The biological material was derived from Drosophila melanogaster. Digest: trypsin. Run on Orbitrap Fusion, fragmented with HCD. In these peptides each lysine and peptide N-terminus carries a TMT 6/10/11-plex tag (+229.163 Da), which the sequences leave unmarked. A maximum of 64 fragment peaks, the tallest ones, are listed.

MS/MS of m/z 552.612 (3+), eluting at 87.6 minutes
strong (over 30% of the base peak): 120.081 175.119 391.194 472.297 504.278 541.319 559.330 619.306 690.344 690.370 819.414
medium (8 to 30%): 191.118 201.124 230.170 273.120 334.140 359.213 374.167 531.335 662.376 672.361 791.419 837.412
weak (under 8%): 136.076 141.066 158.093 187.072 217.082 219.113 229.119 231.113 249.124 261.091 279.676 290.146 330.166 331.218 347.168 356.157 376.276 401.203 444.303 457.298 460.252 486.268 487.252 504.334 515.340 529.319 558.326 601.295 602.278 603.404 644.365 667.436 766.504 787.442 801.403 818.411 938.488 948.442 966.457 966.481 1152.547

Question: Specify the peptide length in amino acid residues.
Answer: It contains 12 residues.

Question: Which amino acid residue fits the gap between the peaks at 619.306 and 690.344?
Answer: Subtraction gives 71.038, which matches the residue mass of alanine (A) (71.037).

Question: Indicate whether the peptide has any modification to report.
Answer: Nope.

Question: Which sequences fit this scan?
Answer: ELSMEFADITDR (secure, 99%)

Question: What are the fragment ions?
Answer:
120.081  immonium F
158.093  y1-NH3
175.119  y1
187.072  internal AD
191.118  internal FA-CO
201.124  internal LS
217.082  internal TD
219.113  internal FA
229.119  internal DI
230.170  whole tag
261.091  internal ME
273.120  y2-NH3
290.146  y2
330.166  internal DIT
331.218  a1
334.140  internal FAD
359.213  b1
374.167  y3-NH3
391.194  y3
401.203  internal ADIT
444.303  a2
472.297  b2
486.268  y4-H2O
487.252  y4-NH3
504.278  y4
531.335  a3
541.319  b3-H2O
559.330  b3
601.295  y5-H2O
602.278  y5-NH3
619.306  y5
662.376  a4
672.361  b4-H2O
690.344  y6
690.370  b4
791.419  a5
801.403  b5-H2O
819.414  b5
837.412  y7
938.488  a6
948.442  y8-H2O
966.457  y8
966.481  b6
1152.547  b8

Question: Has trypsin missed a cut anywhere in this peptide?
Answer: The peptide contains none.